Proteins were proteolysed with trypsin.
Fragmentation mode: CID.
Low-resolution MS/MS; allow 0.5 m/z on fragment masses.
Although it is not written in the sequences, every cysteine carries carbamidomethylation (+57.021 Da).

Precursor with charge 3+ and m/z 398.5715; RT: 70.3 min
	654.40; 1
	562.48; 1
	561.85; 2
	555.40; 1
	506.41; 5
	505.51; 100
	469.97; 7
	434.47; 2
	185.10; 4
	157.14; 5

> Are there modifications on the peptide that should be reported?
No modification to report.

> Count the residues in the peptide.
12 amino acid residues.

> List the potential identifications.
* ALAANVVSHLAK [0.99]

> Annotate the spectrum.
157.14: a2
185.10: b2
469.97: y9(2+)
505.51: y10(2+)
555.40: y5
654.40: y6

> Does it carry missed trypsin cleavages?
There are none.

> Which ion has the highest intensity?
The ion y10(2+) accounts for m/z 505.51: the last 10 residues (AANVVSHLAK), charge 2+.